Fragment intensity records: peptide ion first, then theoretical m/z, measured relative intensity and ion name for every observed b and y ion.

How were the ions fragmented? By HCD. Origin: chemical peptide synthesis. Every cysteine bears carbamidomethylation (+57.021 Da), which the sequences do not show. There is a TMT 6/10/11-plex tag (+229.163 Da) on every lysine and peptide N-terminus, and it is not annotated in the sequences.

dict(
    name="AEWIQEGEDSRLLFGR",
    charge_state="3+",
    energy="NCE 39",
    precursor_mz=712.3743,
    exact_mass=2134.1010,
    moz=np.array([175.119,232.140,301.207,379.209,381.243,424.759,430.250,482.272,492.293,575.304,605.377,616.329,639.826,703.855,729.413,760.397,765.873,822.415,848.510,853.436,857.472,878.957,917.958,952.491,963.537,981.002,986.514,1043.536,1172.578,1287.605]),
    relInt=np.array([0.18,0.06,0.10,0.09,0.03,1.00,0.28,0.09,0.10,0.21,0.13,0.41,0.03,0.04,0.22,0.04,0.05,0.03,0.04,0.07,0.09,0.02,0.05,0.02,0.01,0.05,0.04,0.02,0.01,0.07]),
    assignment=["y1","y2","b1","y3","y6++","y7++","b2","y8++","y4","y10++","y5","b3","y11++","y12++","b4","y13++","b11++","b12++","y7","y14++","b5","b13++","y15++","b14++","y8","b15++","b6","b7","b8","b9"]
)

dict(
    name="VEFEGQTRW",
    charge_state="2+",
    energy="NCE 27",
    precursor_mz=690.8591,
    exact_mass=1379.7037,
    moz=np.array([205.097,329.239,361.198,458.281,462.246,588.814,605.350,647.326,734.392,776.369,791.414,919.472,923.437,1020.520,1052.480]),
    relInt=np.array([0.08,0.52,0.08,0.51,0.06,0.94,0.26,0.85,1.00,0.19,0.18,0.48,0.46,0.23,0.72]),
    assignment=["y1","b1","y2","b2","y3","b8++","b3","y5","b4","y6","b5","b6","y7","b7","y8"]
)

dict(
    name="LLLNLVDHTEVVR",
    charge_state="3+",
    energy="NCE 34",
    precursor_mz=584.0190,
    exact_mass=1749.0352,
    moz=np.array([175.119,274.187,343.254,370.706,373.256,428.220,456.338,477.754,502.298,534.296,569.422,574.355,591.317,603.346,624.879,647.859,683.465,689.401,704.401,738.935,740.405,788.469,796.549,855.432,895.618,954.500,1010.645,1067.584,1181.627]),
    relInt=np.array([0.15,0.03,0.08,0.30,0.08,0.19,0.32,0.09,0.18,0.05,0.30,0.10,0.02,0.49,0.06,0.01,1.00,0.08,0.02,0.07,0.35,0.02,0.47,0.64,0.09,0.19,0.22,0.03,0.02]),
    assignment=["y1","y2","b1","y6++","y3","y7++","b2","y8++","y4","y9++","b3","b8++","y10++","y5","b9++","y11++","b4","b10++","y12++","b11++","y6","b12++","b5","y7","b6","y8","b7","y9","y10"]
)

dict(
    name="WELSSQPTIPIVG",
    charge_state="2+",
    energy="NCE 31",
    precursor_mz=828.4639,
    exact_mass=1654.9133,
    moz=np.array([175.108,288.192,385.245,416.250,545.292,658.376,745.408,832.440,960.499,1158.599,1271.683]),
    relInt=np.array([0.10,0.05,0.89,0.08,0.12,0.17,0.20,0.16,1.00,0.33,0.39]),
    assignment=["y2","y3","y4","b1","b2","b3","b4","b5","b6","b8","b9"]
)